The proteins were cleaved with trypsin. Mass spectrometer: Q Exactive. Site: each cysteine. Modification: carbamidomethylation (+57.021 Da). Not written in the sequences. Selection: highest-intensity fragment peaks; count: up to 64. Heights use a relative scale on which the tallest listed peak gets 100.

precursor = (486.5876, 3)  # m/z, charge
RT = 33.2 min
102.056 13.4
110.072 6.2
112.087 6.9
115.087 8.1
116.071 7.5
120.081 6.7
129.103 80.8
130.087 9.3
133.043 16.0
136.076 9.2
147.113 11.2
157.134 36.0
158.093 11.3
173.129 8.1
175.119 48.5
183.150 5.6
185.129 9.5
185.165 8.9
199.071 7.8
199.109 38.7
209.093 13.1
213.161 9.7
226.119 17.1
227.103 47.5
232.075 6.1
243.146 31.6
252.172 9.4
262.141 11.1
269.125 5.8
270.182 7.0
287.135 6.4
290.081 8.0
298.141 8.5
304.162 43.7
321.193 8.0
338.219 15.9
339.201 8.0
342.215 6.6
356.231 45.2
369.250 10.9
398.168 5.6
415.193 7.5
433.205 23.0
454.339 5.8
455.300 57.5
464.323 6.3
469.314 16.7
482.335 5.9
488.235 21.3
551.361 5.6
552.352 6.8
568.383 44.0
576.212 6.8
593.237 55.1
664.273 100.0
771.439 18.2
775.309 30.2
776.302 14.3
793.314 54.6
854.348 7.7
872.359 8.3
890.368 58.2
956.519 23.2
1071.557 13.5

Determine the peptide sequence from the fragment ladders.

Charge 3+ and m/z 486.5876 put the neutral mass of the precursor at 1456.741 Da.

Here is the y series, read from the C-terminus and starting from water plus a proton (19.018):
y1 175.119: +156.101 = R
y2 304.162: +129.043 = E
y3 433.205: +129.043 = E
y4 593.237: +160.032 = C(+57.02)
y5 664.273: +71.036 = A
y6 793.314: +129.041 = E
y7 890.368: +97.054 = P
Intact peptide (MH+) less the final y ion: 567.38 = a stretch that the mass alone does not identify

Stepping through the b ions from the N-terminus, beginning from a proton (1.007):
b2 243.146: +242.139 = a gap (could be E + L/I, or K + N, in either order)
b3 356.231: +113.085 = L/I
b4 455.300: +99.069 = V
b5 568.383: +113.083 = L/I

The steps fix (242.139 Da)LVLPEACEER, where a mass stands for residues that they leave open. L is written for L/I.

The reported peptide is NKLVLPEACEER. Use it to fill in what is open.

242.139 = NK (calculated 242.138)
Peptide mass: 1456.734 Da (calculated).

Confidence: 99%
Labelled peaks: E immonium 102.056; R-NH3 immonium 112.087; C(cam) immonium 133.043; y1-NH3 158.093; y1 175.119; internal-LV-CO 185.165; internal-PE-CO 199.109; internal-PE-H2O 209.093; internal-LV 213.161; b2-NH3 226.119; internal-PE 227.103; internal-AC 232.075; b2 243.146; y2-NH3 287.135; internal-CE 290.081; internal-PEA 298.141; y2 304.162; b3-H2O 338.219; b3-NH3 339.201; b3 356.231; y3-H2O 415.193; y3 433.205; internal-KLVL 454.339; b4 455.300; b5-NH3 551.361; b5 568.383; y4-NH3 576.212; y4 593.237; y5 664.273; y6-H2O 775.309; y6 793.314; y7-H2O 872.359; y7 890.368